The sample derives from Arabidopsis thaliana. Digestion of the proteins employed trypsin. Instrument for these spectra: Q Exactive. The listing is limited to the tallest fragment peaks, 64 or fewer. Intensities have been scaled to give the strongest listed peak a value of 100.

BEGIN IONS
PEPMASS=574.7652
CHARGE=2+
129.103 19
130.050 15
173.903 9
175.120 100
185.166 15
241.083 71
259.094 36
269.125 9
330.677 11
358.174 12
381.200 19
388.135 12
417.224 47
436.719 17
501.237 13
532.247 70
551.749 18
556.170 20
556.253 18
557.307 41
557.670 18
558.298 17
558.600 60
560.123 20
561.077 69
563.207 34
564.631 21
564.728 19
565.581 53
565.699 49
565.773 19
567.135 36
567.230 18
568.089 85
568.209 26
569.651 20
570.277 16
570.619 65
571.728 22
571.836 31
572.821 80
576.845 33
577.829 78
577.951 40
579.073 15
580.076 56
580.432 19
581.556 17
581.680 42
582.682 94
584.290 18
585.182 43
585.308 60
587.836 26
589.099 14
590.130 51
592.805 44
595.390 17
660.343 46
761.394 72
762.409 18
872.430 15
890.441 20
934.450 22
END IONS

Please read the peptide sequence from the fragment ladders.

Given a precursor m/z of 574.7652 and a charge of 2+, the neutral mass equals 1147.516 Da.

The y ions, taken from the C-terminus, build up from water plus a proton (19.018):
y1 175.120: +156.102 = R
y3 417.224: +242.104 = a gap consistent with N + Q
y4 532.247: +115.023 = D
y5 660.343: +128.096 = K
y6 761.394: +101.051 = T
y7 890.441: +129.047 = E
The last y ion falls 258.08 short of MH+, which corresponds to a gap consistent with E + E

b ions in order from the N-terminus, measured from a proton (1.007):
b1 130.050: +129.043 = a gap consistent with E
b2 259.094: +129.044 = E
b3 388.135: +129.041 = E

What the steps support is [129.043 Da]EETKD[242.104 Da]R; they leave the rest open.

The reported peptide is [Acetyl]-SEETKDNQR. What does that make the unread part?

[Acetyl]-S accounts for the 129.043 gap (calc. 129.043).
NQ accounts for the 242.104 gap (calc. 242.102).
Whole peptide: calculated 1147.511 Da, measured 1147.516.

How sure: very strong
Explained peaks:
b1: 130.050
y1: 175.120
b2-18: 241.083
b2: 259.094
y5(2+): 330.677
int. KDN: 358.174
y6(2+): 381.200
b3: 388.135
y3: 417.224
y7-18(2+): 436.719
y8-18(2+): 501.237
y4: 532.247
y5: 660.343
y6: 761.394
y7-18: 872.430
y7: 890.441